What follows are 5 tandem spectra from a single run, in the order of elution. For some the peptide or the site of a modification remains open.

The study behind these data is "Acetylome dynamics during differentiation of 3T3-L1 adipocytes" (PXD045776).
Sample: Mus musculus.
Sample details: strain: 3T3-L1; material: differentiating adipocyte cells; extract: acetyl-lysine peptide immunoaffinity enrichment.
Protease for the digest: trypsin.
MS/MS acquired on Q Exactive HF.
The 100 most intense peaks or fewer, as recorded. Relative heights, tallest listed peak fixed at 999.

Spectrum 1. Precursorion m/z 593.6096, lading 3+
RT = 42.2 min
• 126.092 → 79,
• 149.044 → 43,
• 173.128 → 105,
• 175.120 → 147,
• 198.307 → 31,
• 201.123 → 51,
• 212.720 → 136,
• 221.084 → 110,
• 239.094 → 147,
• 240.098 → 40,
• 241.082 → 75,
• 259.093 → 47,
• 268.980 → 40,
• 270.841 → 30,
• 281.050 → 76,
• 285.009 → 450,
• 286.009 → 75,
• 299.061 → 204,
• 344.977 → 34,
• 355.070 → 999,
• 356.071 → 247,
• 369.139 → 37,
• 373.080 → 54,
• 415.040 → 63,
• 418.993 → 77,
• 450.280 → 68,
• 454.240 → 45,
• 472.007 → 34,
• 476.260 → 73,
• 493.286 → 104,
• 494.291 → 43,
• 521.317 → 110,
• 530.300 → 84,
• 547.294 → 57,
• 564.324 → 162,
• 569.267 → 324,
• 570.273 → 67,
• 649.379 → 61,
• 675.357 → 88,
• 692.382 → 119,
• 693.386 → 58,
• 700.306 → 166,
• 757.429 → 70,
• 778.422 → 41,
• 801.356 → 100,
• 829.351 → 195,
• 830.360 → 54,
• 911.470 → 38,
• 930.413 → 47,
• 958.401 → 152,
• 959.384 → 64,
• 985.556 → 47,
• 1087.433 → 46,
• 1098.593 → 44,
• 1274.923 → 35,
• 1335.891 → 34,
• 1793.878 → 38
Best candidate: RPAEDMEEEQAFK(+43.01)R
Estimated confidence: fairly high
Elemental formula: C73H115N23O27S | Bond coverage: 9 of 13 | Organism: Mus musculus | Observed mass: 1777.807 Da | Order not shown by the fragments: R1-E4, F12-K13
Fragment assignments:
- 175.120: y1
- 454.240: b4
- 476.260: y3-NH3
- 493.286: y3
- 494.291: y3 M+1
- 547.294: y4-NH3
- 564.324: y4
- 569.267: b5
- 570.273: b5 M+1
- 675.357: y5-NH3
- 692.382: y5
- 693.386: y5 M+1
- 700.306: b6
- 801.356: a7
- 829.351: b7
- 830.360: b7 M+1
- 958.401: b8
- 1087.433: b9

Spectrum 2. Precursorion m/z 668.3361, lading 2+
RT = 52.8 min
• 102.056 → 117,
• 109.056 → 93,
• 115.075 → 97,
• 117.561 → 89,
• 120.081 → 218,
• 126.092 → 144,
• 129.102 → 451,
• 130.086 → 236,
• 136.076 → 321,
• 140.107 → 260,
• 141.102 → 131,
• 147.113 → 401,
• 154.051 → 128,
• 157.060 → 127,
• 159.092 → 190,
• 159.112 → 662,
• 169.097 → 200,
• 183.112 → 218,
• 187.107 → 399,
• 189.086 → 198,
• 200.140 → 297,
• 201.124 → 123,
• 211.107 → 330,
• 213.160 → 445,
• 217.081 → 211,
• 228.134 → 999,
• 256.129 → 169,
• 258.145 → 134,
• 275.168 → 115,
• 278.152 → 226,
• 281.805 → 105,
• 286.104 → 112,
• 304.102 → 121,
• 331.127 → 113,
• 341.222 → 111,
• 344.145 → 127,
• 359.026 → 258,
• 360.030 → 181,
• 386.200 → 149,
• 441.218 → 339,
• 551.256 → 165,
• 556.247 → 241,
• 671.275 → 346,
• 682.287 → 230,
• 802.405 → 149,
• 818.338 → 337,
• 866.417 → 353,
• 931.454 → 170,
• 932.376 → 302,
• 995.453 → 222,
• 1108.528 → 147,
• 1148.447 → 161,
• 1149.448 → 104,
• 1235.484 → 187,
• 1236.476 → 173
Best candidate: LNLEK(+56.03)MM(+15.99)EQK
Estimated confidence: medium
Could also be: LNLEK(+56.03)M(+15.99)MEQK (very low)
Too few site-determining ions to place the modification firmly.
Organism: Mus musculus | Observed mass: 1334.658 Da
Fragment assignments (best match):
- 102.056: immonium E
- 129.102: y1-H2O
- 130.086: y1-NH3
- 147.113: y1
- 200.140: a2
- 211.107: b2-NH3
- 228.134: b2
- 258.145: y2-NH3
- 275.168: y2
- 341.222: b3
- 386.200: y3-H2O
- 551.256: y4
- 682.287: y5
- 866.417: y6
- 931.454: y7-CH4SO
- 995.453: y7
- 1108.528: y8

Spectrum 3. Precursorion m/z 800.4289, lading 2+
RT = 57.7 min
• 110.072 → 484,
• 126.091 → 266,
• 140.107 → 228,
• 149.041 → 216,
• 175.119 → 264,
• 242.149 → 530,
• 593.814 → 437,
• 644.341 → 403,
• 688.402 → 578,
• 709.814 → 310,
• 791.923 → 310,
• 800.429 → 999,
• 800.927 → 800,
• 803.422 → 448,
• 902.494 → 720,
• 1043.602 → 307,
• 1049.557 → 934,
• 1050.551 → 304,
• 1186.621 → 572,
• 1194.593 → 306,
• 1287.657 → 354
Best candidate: AGIATHFVDSEK(+56.03)LR
Estimated confidence: medium
Observed mass: 1598.843 Da
Fragment assignments:
- 110.072: immonium H
- 175.119: y1
- 242.149: b3
- 593.814: y9^2
- 644.341: y10^2
- 688.402: y5
- 791.923: precursor-NH3^2
- 800.429: precursor^2
- 800.927: precursor^2 M+1
- 803.422: y6
- 902.494: y7
- 1049.557: y8
- 1186.621: y9
- 1287.657: y10

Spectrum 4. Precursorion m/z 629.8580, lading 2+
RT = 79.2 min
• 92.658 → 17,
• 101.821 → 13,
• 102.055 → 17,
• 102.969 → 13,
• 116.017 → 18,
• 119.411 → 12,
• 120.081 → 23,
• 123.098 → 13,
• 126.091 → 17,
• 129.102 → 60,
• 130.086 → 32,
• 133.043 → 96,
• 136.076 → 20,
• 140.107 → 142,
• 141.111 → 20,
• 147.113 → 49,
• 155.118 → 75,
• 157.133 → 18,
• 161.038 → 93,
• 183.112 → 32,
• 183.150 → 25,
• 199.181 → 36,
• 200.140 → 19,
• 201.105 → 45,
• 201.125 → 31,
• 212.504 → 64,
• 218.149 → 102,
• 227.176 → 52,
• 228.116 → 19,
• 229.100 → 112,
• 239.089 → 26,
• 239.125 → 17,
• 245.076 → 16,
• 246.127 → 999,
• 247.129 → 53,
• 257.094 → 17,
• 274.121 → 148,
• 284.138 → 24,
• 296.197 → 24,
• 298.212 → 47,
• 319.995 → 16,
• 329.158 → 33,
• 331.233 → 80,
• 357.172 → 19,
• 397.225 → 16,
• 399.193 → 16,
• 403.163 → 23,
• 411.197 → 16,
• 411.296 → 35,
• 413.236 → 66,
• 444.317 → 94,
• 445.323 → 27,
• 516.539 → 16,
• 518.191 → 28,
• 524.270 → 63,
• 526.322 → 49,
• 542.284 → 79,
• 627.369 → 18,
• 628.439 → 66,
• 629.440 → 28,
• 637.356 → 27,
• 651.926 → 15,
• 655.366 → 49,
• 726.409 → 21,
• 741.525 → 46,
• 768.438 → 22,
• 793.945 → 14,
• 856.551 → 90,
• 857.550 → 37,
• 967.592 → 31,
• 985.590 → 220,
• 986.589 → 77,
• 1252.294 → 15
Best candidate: C(+57.02)IEDLK(+56.03)LLAK
Estimated confidence: fairly high
Elemental formula: C56H99N13O17S | Bond coverage: 7 of 9 | Organism: Mus musculus | Observed mass: 1257.701 Da | Order not shown by the fragments: C1-I2, L5-K6
Fragment assignments:
- 102.055: immonium E
- 129.102: y1-H2O
- 130.086: y1-NH3
- 133.043: a1
- 147.113: y1
- 199.181: internal LL-CO
- 200.140: y2-H2O
- 201.125: y2-NH3
- 218.149: y2
- 227.176: internal LL
- 245.076: internal ED
- 246.127: a2
- 247.129: a2 M+1
- 274.121: b2
- 298.212: internal LK(+56.03)
- 331.233: y3
- 399.193: b6-H2O^2
- 403.163: b3
- 411.296: internal LK(+56.03)L
- 413.236: internal DLK(+56.03)
- 444.317: y4
- 445.323: y4 M+1
- 518.191: b4
- 526.322: internal DLK(+56.03)L
- 542.284: internal EDLK(+56.03)
- 741.525: y6
- 856.551: y7
- 857.550: y7 M+1
- 985.590: y8
- 986.589: y8 M+1

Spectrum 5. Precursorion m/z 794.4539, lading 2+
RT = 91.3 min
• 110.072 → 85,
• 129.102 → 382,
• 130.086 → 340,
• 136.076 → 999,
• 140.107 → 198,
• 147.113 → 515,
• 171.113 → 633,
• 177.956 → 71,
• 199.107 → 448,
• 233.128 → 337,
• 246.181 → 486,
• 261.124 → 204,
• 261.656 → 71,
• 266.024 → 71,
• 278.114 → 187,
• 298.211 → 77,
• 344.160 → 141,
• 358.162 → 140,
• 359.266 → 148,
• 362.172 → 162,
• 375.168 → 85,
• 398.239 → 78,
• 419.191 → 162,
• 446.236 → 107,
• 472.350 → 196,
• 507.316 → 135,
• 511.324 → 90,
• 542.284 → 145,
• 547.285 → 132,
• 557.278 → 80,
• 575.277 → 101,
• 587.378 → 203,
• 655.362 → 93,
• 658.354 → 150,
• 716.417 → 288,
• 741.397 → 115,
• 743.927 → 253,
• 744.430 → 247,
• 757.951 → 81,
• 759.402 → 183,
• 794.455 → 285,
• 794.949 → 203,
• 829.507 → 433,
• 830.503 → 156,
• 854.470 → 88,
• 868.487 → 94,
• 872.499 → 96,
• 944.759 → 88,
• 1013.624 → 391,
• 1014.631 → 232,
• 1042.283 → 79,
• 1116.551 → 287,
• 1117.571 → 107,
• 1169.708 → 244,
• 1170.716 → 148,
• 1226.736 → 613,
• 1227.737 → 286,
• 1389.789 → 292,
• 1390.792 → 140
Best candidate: TPYGGVK(+56.03)LEDLIVK
Estimated confidence: fairly high
Elemental formula: C74H122N16O22 | Bond coverage: 12 of 13 | Organism: Mus musculus | Observed mass: 1586.893 Da | Order not shown by the fragments: G5-V6
Fragment assignments:
- 129.102: y1-H2O
- 130.086: y1-NH3
- 136.076: immonium Y
- 147.113: y1
- 171.113: a2
- 199.107: b2
- 233.128: internal PY-CO
- 246.181: y2
- 261.124: internal PY
- 278.114: internal YGG
- 298.211: internal K(+56.03)L
- 344.160: b3-H2O
- 358.162: internal LED
- 359.266: y3
- 362.172: b3
- 375.168: internal PYGG
- 398.239: internal GGVK(+56.03)
- 419.191: b4
- 472.350: y4
- 507.316: y8^2
- 542.284: internal K(+56.03)LED
- 547.285: a6
- 557.278: b6-H2O
- 575.277: b6
- 587.378: y5
- 658.354: internal PYGGVK(+56.03)
- 716.417: y6
- 741.397: b7-H2O
- 743.927: y13^2
- 744.430: y13^2 M+1
- 759.402: b7
- 794.455: precursor^2
- 829.507: y7
- 854.470: b8-H2O
- 872.499: b8
- 1013.624: y8
- 1014.631: y8 M+1
- 1116.551: b10
- 1169.708: y10
- 1170.716: y10 M+1
- 1226.736: y11
- 1227.737: y11 M+1
- 1389.789: y12
- 1390.792: y12 M+1